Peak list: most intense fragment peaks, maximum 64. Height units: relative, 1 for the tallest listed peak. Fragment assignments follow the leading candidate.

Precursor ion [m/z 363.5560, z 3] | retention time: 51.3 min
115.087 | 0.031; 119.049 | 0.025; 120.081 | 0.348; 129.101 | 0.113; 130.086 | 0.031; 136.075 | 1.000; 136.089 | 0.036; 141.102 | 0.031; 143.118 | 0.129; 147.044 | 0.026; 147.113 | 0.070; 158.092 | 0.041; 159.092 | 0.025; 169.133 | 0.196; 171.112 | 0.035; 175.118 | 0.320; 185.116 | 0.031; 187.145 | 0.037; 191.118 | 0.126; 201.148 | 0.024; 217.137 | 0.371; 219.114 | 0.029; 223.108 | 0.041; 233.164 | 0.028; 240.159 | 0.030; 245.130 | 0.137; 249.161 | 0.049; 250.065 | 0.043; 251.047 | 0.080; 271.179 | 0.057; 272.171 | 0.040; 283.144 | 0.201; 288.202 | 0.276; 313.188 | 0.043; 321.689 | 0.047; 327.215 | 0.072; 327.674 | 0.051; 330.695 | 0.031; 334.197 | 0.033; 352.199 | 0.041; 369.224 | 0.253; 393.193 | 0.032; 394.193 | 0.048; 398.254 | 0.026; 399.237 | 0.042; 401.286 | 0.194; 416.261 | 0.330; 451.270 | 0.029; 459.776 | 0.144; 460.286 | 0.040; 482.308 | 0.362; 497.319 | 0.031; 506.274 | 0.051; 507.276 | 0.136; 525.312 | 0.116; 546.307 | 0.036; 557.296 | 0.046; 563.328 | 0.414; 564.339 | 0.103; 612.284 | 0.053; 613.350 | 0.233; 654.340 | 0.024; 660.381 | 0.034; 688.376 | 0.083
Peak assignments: [(136.075, "Imm-Y"), (143.118, "a2"), (158.092, "y1-NH3"), (171.112, "b2"), (175.118, "y1"), (201.148, "y3 2+"), (271.179, "y2-NH3"), (288.202, "y2"), (327.215, "b3"), (401.286, "y3"), (451.270, "y7-NH3 2+"), (459.776, "y7 2+"), (497.319, "a5"), (525.312, "b5"), (660.381, "a6"), (688.376, "b6")]
Sequence: GIRPTYILR [very high, 99%]
Mods: none
Share of listed intensity explained: 36%
Backbone bonds with an ion: 6 of 8
Measured neutral mass: 1087.646 Da
Residues whose order the peaks leave open: G1-I2, P4-T5

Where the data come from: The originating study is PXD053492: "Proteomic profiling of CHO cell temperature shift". Source organism: Cricetulus griseus. Sample details: strain: CHO-K1 (monoclonal antibody producing); material: cells; medium: SFM-II; treatment: 37 °C (no shift). The protein sample was treated with trypsin for digestion. For these measurements the instrument was Orbitrap Eclipse and fragmentation was done by HCD.